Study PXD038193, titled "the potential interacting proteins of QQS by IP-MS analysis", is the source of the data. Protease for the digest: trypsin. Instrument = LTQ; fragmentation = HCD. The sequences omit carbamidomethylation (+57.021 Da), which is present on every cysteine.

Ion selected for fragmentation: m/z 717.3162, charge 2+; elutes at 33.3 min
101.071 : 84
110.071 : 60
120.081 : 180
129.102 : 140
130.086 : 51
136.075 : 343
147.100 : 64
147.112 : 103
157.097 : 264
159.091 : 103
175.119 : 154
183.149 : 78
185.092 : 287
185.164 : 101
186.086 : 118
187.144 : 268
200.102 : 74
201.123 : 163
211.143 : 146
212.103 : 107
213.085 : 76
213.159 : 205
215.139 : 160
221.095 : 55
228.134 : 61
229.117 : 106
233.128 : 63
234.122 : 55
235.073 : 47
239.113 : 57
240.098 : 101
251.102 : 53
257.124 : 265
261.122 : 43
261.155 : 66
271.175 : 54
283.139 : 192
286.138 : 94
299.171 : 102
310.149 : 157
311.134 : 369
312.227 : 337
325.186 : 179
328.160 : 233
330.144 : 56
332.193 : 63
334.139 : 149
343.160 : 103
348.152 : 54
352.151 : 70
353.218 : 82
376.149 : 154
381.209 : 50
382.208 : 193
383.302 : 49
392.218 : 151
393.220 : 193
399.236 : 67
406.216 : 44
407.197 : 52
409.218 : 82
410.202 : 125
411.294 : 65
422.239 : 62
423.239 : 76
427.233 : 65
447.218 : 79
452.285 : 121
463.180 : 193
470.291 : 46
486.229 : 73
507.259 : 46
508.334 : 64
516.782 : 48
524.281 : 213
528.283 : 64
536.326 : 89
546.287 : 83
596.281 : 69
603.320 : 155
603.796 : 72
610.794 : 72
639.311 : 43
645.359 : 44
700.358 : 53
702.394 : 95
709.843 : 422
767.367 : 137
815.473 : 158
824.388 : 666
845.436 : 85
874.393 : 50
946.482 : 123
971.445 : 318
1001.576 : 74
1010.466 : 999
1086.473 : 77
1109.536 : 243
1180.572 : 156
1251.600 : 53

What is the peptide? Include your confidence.
  SPYDPSSGDFSFK - 99%

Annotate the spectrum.
120.081: imm F
129.102: y1-H2O
130.086: y1-NH3
136.075: imm Y
147.112: y1
157.097: a2
185.092: b2
330.144: b3-H2O
348.152: b3
381.209: y3
463.180: b4
486.229: y9++
528.283: y4
874.393: y8
971.445: y9
1086.473: y10

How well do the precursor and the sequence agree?
The error is +2.2 ppm, given a calculated m/z of 717.3146.

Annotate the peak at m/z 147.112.
The peak at m/z 147.112 belongs to y1, i.e. the last residue (K), charge 1+.

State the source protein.
non-specific serine/threonine protein kinase (C24_LOCUS12355, A0A5S9XBI8), residues 193 to 205 (not unique: other genes encoding it, 3).